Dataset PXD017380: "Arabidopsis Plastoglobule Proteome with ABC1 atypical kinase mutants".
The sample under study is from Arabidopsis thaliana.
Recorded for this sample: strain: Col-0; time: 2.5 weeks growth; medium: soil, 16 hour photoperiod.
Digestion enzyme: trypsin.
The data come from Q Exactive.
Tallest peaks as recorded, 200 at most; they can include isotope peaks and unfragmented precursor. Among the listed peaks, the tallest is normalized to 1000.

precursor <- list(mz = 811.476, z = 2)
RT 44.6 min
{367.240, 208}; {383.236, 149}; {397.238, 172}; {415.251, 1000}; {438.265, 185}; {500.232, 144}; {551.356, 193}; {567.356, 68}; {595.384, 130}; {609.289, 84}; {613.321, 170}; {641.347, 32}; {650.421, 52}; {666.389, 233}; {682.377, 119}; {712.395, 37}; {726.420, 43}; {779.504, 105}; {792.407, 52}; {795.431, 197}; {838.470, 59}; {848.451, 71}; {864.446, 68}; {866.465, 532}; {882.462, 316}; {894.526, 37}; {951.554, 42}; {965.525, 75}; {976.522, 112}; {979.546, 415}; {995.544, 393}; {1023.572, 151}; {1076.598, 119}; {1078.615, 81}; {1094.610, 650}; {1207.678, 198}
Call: VLP[+15.9949]GVIALDEAIPVTV
Confidence: doubtful, 35%
Ions assigned: y4 at 415.251; b4 at 383.236; b6 at 595.384; b8 at 779.504; b9 at 894.526; b10 at 1023.572; b11 at 1094.610; b12 at 1207.678; y4-H2O at 397.238; b11-H2O at 1076.598